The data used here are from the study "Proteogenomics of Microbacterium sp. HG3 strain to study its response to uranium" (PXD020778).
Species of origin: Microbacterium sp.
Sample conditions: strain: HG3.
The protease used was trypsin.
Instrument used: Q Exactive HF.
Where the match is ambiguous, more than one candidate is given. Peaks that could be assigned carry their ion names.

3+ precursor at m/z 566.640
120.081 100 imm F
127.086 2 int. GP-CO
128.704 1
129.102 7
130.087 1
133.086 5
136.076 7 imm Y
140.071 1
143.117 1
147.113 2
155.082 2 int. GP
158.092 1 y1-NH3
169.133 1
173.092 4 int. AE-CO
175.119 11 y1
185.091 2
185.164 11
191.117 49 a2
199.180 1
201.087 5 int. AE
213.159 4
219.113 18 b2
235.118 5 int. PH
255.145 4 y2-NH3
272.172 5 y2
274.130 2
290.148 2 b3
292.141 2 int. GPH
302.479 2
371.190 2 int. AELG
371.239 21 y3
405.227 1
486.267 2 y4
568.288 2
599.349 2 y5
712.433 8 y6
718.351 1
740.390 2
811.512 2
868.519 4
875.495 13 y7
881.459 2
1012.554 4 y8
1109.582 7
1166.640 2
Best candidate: AFAELGPHYLLDVPR
Certainty: almost certain
Mods: none
Chemical formula: C80H120N20O21
Theoretical neutral mass: 1696.8937 Da
Bonds covered: 10 of 14
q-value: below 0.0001
Observed mass: 1696.898 Da